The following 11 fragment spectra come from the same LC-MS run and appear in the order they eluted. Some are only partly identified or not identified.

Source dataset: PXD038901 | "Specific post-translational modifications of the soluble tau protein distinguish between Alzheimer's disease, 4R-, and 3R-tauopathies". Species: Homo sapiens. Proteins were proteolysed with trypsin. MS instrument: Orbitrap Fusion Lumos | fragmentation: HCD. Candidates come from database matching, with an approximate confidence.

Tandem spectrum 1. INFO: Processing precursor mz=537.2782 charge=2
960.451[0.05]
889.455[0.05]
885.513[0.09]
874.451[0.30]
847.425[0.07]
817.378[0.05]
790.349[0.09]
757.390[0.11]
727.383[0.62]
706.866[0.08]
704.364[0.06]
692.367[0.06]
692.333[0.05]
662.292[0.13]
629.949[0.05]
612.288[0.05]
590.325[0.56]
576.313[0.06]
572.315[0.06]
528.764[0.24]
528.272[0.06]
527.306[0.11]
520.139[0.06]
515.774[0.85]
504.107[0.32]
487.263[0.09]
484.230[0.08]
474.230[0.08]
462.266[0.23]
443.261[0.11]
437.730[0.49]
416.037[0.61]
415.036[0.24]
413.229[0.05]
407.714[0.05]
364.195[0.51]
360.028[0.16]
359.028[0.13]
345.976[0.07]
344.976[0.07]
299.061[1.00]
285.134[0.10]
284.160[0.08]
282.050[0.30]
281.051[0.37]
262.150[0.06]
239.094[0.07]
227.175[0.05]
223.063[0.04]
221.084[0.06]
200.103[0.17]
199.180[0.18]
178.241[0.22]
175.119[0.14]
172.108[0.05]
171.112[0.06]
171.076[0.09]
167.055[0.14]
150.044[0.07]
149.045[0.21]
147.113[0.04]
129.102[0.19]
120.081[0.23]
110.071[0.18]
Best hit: (carb)-GVFHQTVSR
How sure: strong
Precursor error: +0.4 ppm; Taxon: Homo sapiens; Neutral mass: 1072.542 Da
Fragment ions:
110.071,imm. H
120.081,imm. F
172.108,a2
175.119,y1
200.103,b2
262.150,y2
364.195,y6^2+
437.730,y7^2+
462.266,y4
484.230,b4
487.263,y8^2+
528.272,precursor-18^2+
528.764,precursor-17^2+
572.315,y5-18
590.325,y5
612.288,b5
727.383,y6
874.451,y7

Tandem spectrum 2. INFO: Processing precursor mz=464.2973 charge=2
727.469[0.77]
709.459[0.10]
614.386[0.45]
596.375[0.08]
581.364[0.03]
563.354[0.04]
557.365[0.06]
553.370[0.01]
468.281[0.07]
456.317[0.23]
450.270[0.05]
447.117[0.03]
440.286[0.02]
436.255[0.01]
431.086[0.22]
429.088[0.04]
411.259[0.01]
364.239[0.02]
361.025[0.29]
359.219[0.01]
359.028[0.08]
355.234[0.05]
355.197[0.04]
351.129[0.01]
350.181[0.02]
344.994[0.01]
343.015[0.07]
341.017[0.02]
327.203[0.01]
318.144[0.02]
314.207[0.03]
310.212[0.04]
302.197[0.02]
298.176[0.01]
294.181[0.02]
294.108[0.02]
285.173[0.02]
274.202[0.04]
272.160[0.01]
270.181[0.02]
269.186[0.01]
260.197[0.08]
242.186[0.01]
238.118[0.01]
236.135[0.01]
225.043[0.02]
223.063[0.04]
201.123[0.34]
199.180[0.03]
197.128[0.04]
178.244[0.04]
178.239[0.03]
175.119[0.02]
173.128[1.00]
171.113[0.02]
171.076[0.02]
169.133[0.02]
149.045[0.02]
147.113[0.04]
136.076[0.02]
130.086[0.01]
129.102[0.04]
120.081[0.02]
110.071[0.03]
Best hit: SLLGTPVLK
How sure: very strong
Precursor error: -0.0 ppm; Taxon: Homo sapiens; Neutral mass: 926.580 Da; Cleavage: one end was not made by the enzyme
Fragment ions:
129.102,y1-18
130.086,y1-17
147.113,y1
169.133,internal PV-28
171.113,internal LG
173.128,a2
197.128,internal PV
201.123,b2
242.186,y2-18
260.197,y2
270.181,y5-18^2+
272.160,internal LGT
298.176,internal TPV
310.212,internal PVL
314.207,b3
355.197,internal GTPV
355.234,y7-18^2+
364.239,y7^2+
411.259,internal TPVL
456.317,y4
557.365,y5
596.375,y6-18
614.386,y6
709.459,y7-18
727.469,y7

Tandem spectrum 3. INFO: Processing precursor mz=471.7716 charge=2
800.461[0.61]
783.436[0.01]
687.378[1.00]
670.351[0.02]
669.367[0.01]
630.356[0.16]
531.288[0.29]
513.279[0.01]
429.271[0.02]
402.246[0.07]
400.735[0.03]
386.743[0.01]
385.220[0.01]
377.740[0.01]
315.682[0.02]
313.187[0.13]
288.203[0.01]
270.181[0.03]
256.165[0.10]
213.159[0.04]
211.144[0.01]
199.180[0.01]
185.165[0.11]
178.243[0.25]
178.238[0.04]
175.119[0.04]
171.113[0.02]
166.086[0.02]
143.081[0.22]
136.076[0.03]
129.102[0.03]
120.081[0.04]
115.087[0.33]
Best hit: (carb)-VLGVENLR
How sure: moderate
Neutral mass: 941.529 Da
Fragment ions:
115.087,a1
143.081,b1
171.113,internal LG
175.119,y1
256.165,b2
270.181,internal LGV
288.203,y2
313.187,b3
315.682,y5^2+
385.220,y3-17
400.735,y7^2+
402.246,y3
513.279,y4-18
531.288,y4
630.356,y5
669.367,y6-18
670.351,y6-17
687.378,y6
783.436,y7-17
800.461,y7

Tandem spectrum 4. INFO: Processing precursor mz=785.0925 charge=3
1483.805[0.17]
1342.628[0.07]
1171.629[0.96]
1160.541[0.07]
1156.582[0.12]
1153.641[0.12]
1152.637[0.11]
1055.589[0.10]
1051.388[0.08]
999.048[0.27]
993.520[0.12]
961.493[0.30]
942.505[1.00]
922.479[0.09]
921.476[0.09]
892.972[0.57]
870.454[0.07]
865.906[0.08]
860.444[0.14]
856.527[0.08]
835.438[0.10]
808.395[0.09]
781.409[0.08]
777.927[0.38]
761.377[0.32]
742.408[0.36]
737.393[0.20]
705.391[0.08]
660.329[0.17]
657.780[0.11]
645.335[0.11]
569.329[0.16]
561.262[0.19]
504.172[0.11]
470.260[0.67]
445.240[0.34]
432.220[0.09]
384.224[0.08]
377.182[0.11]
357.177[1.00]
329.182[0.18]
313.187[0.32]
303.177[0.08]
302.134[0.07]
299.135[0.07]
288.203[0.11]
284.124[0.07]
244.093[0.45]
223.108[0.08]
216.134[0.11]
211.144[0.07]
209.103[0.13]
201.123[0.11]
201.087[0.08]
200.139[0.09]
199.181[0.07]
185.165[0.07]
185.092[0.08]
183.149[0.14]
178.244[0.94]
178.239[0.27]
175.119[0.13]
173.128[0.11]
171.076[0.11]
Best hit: (carb)-AELLVTEAPSKPITVTVEEQR
How sure: strong
Precursor error: +0.9 ppm; Taxon: Homo sapiens; Neutral mass: 2352.256 Da
Fragment ions:
173.128,internal VT-28
175.119,y1
183.149,internal PI-28
185.092,internal PS
201.087,internal EA
201.123,internal VT
211.144,internal PI
216.134,internal SK
244.093,b2
284.124,internal TEA-18
302.134,internal TEA
303.177,y2
313.187,internal PSK
329.182,a3
357.177,b3
384.224,internal APSK
432.220,y3
470.260,b4
561.262,y4
569.329,b5
660.329,y5
742.408,y13^2+
761.377,y6
777.927,y14^2+
781.409,b7-18
860.444,y7
870.454,b8
892.972,y16^2+
942.505,y17^2+
961.493,y8
999.048,y18^2+
1055.589,y19^2+
1171.629,y10
1483.805,y13

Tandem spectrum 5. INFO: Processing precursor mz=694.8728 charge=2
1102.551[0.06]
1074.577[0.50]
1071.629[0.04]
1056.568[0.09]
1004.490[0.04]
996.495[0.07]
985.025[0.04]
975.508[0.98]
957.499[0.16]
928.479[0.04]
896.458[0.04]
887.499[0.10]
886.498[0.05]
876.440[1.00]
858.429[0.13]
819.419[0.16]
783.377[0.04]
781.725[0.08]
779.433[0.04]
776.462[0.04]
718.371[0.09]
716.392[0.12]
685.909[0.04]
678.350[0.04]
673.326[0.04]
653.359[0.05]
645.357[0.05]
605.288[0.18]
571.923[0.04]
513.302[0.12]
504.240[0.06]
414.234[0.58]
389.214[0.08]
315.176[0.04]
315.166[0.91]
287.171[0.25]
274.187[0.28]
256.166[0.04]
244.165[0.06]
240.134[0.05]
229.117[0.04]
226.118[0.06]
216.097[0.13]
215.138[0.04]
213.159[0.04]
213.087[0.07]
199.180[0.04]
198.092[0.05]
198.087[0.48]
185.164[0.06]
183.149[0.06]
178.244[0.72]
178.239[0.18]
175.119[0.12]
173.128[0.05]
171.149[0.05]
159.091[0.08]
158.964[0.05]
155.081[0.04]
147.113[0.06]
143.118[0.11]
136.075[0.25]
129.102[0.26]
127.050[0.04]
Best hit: (carb)-TAVVVGTITDDVR
How sure: strong
Precursor error: +0.2 ppm; Taxon: Homo sapiens; Neutral mass: 1387.731 Da
Fragment ions:
175.119,y1
198.087,b2-18
215.138,internal TI
216.097,b2
256.166,internal VVG
274.187,y2
287.171,a3
315.166,b3
389.214,y3
414.234,b4
504.240,y4
513.302,b5
605.288,y5
653.359,b7-18
718.371,y6
819.419,y7
858.429,y8-18
876.440,y8
957.499,y9-18
975.508,y9
1056.568,y10-18
1074.577,y10

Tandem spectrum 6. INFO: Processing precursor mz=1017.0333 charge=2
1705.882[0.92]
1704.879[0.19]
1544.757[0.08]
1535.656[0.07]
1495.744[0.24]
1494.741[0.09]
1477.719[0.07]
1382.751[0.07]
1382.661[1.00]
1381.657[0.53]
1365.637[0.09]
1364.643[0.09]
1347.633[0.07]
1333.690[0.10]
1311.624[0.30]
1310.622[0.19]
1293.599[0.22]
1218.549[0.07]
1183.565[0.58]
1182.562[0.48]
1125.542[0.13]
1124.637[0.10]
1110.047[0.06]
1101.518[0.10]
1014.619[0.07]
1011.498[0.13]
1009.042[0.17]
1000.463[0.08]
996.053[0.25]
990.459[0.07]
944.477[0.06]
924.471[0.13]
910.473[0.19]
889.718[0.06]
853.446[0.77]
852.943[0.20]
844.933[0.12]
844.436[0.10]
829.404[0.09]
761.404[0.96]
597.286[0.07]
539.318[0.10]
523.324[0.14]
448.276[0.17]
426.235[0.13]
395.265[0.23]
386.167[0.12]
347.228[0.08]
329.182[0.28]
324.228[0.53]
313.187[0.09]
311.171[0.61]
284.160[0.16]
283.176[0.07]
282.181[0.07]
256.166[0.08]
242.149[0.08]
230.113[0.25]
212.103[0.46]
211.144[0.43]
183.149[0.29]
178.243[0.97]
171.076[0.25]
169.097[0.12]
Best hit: (carb)-VSVPLIAQGNSYPSETTVK
How sure: strong
Precursor error: +2.1 ppm; Taxon: Homo sapiens; Neutral mass: 2032.052 Da
Fragment ions:
212.103,b2-18
230.113,b2
284.160,internal SVP
311.171,b3-18
313.187,internal IAQ
324.228,internal PLI
329.182,b3
347.228,y3
395.265,internal PLIA
426.235,b4
448.276,y4
523.324,internal PLIAQ
539.318,b5
761.404,y7
844.436,y16-17^2+
844.933,y16-17^2+ 13C
852.943,y16^2+
924.471,y8
1011.498,y9
1125.542,y10
1182.562,y11
1183.565,y11 13C
1293.599,y12-17
1310.622,y12
1364.643,y13-17
1365.637,y13-17 13C
1381.657,y13
1477.719,y14-17
1494.741,y14
1704.879,y16

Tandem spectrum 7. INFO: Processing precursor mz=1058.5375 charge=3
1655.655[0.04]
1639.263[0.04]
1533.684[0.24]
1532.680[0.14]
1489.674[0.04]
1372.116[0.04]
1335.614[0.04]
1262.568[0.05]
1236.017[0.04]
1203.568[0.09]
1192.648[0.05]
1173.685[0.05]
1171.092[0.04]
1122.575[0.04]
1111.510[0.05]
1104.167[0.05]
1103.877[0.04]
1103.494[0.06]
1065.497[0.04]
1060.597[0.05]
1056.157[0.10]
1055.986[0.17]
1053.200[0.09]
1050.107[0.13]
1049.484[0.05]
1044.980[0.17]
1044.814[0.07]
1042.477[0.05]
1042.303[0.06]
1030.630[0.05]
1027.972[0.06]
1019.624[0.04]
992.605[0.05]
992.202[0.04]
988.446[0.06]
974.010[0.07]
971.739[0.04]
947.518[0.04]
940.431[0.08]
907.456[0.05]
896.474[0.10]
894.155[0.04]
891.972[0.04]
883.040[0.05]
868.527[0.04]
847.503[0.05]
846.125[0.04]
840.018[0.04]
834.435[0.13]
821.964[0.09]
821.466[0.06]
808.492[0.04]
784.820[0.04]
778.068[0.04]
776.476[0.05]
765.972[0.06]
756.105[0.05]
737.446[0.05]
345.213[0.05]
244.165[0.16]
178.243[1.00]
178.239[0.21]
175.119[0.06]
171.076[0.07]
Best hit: (carb)-AYLRDFMYVSQDPKDQLLLGPTYATPK
How sure: very weak
Neutral mass: 3172.591 Da
Fragment ions:
244.165,y2
345.213,y3
821.466,y15^2+
821.964,y15^2+ 13C
834.435,y8
940.431,b7
947.518,y9
1060.597,y10
1103.494,b8
1173.685,y11
1532.680,b12
1533.684,b12 13C

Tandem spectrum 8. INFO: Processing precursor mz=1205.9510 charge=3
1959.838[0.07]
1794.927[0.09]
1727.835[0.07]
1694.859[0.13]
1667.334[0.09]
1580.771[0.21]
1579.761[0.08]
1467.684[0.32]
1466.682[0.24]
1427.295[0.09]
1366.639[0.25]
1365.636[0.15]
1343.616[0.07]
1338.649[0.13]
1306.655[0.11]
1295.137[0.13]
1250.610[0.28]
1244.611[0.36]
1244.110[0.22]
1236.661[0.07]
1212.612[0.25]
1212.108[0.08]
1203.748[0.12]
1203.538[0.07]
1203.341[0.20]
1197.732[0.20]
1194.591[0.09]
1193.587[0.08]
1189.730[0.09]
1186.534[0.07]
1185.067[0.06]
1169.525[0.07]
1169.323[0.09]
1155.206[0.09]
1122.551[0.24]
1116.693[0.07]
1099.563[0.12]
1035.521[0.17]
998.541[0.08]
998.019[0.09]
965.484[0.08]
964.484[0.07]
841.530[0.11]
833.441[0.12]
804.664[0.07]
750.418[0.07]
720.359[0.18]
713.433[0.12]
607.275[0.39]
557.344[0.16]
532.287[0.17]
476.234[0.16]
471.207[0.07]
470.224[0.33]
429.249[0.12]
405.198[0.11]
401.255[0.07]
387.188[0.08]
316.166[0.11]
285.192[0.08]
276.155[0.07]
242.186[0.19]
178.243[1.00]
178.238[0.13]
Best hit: no peptide assigned
Neutral mass: 3614.831 Da

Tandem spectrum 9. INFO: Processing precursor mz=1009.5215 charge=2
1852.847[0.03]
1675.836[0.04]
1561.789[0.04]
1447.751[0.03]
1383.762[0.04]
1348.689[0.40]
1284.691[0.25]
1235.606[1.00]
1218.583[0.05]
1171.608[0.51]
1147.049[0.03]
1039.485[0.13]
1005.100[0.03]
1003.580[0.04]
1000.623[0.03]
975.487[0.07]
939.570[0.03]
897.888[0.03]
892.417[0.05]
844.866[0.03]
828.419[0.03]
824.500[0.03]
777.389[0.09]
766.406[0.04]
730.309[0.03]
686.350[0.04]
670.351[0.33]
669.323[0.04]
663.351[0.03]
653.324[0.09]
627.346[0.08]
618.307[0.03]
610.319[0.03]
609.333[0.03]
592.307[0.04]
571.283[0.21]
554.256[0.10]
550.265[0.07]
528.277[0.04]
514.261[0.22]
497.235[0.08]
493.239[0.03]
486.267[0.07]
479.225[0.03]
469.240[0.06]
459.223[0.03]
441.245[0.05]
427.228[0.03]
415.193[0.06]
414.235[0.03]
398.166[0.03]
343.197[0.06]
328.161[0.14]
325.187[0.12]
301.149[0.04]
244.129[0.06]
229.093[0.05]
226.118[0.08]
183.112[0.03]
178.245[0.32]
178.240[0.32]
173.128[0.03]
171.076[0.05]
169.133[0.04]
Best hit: (carb)-ISVNNVLPVFDNLM(ox)QQK
How sure: moderate
Neutral mass: 2017.028 Da
Fragment ions:
226.118,b2-18
229.093,internal NN
244.129,b2
301.149,internal SVN
325.187,b3-18
328.161,internal VNN
343.197,b3
415.193,internal SVNN
427.228,internal VNNV
441.245,internal NNVL
459.223,internal PVFD
486.267,y4-64
550.265,y4
554.256,b5-17
571.283,b5
618.307,y10^2+
653.324,b6-17
663.351,y5
670.351,b6
686.350,internal PVFDNL
766.406,b7-17
777.389,y6
828.419,y7-64
892.417,y7
975.487,y8-64
1039.485,y8
1171.608,y10-64
1218.583,y10-17
1235.606,y10
1284.691,y11-64
1348.689,y11
1383.762,y12-64
1447.751,y12
1561.789,y13
1675.836,y14

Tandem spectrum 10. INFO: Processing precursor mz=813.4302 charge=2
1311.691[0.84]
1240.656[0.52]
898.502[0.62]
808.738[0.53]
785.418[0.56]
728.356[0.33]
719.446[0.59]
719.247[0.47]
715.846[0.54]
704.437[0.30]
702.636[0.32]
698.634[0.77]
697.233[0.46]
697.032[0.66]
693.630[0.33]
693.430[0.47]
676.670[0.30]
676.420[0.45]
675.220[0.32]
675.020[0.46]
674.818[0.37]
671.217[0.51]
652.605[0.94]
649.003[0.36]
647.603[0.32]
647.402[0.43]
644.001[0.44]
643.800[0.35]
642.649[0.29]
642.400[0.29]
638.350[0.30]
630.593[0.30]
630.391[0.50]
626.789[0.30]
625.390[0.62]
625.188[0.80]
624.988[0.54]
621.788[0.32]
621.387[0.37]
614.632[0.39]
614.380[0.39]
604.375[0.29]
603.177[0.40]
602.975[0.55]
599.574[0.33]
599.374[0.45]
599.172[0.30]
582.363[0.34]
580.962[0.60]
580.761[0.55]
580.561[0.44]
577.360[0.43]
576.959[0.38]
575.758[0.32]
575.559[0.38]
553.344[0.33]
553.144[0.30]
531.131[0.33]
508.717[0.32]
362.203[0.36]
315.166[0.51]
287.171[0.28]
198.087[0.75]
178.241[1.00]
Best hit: (carb)-TAVADNLLFYLGSAK
How sure: weak
Neutral mass: 1624.846 Da
Fragment ions:
198.087,b2-18
287.171,a3
315.166,b3
362.203,y4
638.350,y6
728.356,b7
785.418,y7
898.502,y8
1240.656,y11
1311.691,y12

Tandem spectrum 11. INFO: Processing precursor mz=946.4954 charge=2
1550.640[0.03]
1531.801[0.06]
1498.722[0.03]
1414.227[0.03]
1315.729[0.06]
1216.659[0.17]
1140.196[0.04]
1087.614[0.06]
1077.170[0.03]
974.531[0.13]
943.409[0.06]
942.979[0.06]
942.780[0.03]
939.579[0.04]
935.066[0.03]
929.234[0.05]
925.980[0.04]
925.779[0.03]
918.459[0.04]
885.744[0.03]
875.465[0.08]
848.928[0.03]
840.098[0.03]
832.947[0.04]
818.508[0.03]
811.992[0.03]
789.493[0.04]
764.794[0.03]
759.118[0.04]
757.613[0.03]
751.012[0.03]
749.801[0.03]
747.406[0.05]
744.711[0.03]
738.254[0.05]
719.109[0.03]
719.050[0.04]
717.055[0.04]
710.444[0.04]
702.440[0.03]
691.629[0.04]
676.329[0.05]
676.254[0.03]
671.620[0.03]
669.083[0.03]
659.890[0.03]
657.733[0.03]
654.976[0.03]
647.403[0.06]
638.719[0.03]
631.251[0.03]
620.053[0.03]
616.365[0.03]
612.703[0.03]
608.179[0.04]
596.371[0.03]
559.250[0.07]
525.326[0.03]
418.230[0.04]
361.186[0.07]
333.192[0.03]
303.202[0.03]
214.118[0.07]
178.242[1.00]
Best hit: (carb)-LGFSEVELVQMVVDGVK
How sure: strong
Precursor error: +0.1 ppm; Taxon: Homo sapiens; Neutral mass: 1890.976 Da
Fragment ions:
214.118,b2
303.202,y3
333.192,a3
361.186,b3
418.230,y4
559.250,b5-18
616.365,y6
676.329,b6
747.406,y7
875.465,y8
918.459,b8
974.531,y9
1087.614,y10
1216.659,y11
1315.729,y12
1531.801,y14